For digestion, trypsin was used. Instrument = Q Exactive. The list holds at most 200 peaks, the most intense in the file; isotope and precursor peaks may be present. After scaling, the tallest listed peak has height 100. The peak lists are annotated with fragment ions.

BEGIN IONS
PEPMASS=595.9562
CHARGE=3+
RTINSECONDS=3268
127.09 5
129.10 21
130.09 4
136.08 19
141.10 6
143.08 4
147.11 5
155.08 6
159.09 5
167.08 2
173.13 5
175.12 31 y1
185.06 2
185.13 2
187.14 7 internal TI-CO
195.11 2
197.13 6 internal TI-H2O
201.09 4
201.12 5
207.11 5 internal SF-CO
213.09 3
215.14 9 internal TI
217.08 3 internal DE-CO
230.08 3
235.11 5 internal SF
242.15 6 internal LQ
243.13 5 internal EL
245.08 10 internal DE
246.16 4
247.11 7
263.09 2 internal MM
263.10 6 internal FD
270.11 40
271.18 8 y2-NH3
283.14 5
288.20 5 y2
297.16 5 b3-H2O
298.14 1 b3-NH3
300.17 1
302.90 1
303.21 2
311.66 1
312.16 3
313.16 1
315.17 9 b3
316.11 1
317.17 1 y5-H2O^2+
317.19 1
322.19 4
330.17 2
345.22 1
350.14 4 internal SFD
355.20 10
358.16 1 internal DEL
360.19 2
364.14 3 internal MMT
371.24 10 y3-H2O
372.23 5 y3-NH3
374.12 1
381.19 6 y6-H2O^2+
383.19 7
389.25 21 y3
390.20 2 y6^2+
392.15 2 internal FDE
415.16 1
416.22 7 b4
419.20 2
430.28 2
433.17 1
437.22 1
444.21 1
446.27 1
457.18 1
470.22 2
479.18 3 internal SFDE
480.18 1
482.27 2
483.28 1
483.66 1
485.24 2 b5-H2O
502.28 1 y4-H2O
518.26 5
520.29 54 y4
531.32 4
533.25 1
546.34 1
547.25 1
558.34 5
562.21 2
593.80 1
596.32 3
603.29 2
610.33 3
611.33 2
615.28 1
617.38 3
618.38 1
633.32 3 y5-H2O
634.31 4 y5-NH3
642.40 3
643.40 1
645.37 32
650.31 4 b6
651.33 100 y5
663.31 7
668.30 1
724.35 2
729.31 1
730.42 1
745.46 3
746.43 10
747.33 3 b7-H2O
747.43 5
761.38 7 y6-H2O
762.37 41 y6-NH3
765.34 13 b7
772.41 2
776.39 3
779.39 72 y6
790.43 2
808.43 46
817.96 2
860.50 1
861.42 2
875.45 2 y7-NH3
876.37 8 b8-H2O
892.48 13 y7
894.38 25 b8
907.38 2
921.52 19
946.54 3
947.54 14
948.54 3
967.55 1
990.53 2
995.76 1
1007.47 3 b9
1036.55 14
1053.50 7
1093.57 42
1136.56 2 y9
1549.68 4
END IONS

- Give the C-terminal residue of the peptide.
  Arginine, symbol R.

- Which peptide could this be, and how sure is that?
  GKETSFDELQMMTIR - high